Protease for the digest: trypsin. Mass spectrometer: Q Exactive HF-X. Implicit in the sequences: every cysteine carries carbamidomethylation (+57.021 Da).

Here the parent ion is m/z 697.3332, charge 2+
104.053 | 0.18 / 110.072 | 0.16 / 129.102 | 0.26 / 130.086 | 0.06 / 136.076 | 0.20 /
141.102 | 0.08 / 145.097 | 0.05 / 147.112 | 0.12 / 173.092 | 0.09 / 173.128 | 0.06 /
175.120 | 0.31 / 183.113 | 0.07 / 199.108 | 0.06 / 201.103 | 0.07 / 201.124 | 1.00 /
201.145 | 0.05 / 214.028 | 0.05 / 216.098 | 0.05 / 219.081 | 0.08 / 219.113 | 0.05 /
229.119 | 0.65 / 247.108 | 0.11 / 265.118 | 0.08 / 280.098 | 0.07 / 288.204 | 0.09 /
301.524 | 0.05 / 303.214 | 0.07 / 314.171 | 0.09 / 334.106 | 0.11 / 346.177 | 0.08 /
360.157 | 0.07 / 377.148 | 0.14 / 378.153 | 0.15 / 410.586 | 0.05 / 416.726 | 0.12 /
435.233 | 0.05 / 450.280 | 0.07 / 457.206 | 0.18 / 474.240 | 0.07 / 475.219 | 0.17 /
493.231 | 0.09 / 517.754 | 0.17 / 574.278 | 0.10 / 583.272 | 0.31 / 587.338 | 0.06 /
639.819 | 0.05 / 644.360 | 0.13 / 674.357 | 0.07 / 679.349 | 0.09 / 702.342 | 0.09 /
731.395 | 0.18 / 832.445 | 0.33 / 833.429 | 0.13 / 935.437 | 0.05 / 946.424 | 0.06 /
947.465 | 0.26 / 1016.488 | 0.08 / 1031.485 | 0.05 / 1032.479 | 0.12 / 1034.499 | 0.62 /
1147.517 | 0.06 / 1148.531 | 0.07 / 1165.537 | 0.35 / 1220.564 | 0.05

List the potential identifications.
DIMSDTSGHFKR
Est. probability: 99%
Not ruled out: none

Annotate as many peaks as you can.
- imm(M), 104.053
- imm(H), 110.072
- y1, 175.120
- a2, 201.124
- internal MS, 219.081
- b2, 229.119
- y2, 303.214
- internal MSD, 334.106
- b3, 360.157
- y7++, 416.726
- y3, 450.280
- y8++, 474.240
- y9++, 517.754
- y10-H2O++, 574.278
- y10++, 583.272
- y4, 587.338
- y11++, 639.819
- y5, 644.360
- y6, 731.395
- y7, 832.445
- y8, 947.465
- y9-H2O, 1016.488
- y9, 1034.499
- y10-H2O, 1147.517
- y10-NH3, 1148.531
- y10, 1165.537

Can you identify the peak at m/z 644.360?
The signal at m/z 644.360 corresponds to y5, namely the last 5 residues (GHFKR), charge 1+.

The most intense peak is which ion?
That's a2 at m/z 201.124, in other words the first 2 residues (DI), charge 1+, minus CO.